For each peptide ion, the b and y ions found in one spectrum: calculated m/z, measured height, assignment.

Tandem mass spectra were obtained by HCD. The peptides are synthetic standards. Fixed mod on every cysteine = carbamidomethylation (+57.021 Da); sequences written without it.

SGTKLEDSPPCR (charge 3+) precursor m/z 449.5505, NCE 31
145.061[6] (b2)
175.119[9] (y1)
216.605[3] (y3++)
246.108[1] (b3)
265.131[44] (y4++)
308.647[1] (y5++)
335.150[4] (y2)
366.182[2] (b7++)
374.203[2] (b4)
409.698[1] (b8++)
432.202[100] (y3)
487.287[5] (b5)
529.255[49] (y4)
551.271[2] (y9++)
601.795[2] (y10++)
616.287[10] (y5)
630.306[2] (y11++)
731.357[16] (b7)
818.389[10] (b8)
860.357[3] (y7)
973.441[3] (y8)
1101.536[1] (y9)

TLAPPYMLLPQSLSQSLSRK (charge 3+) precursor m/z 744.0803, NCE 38
147.113[16] (y1)
215.139[71] (b2)
286.176[11] (b3)
303.214[2] (y2)
390.246[7] (y3)
403.230[7] (y7++)
459.772[2] (y8++)
503.330[7] (y4)
590.362[39] (y5)
615.844[26] (y11++)
672.386[6] (y12++)
718.421[21] (y6)
794.448[3] (y14++)
805.453[68] (y7)
918.537[19] (y8)
973.032[16] (y17++)
1005.569[33] (y9)
1133.627[11] (y10)
1230.680[100] (y11)
1343.764[17] (y12)
1456.848[7] (y13)

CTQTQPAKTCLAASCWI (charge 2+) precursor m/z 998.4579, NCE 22
318.181[74] (y2)
478.212[44] (y3)
565.244[53] (y4)
619.250[81] (b5)
636.281[21] (y5)
707.318[14] (y6)
839.871[51] (b15++)
932.911[100] (b16++)
980.433[70] (y8)
1360.635[26] (b12)
1377.665[85] (y12)
1431.672[67] (b13)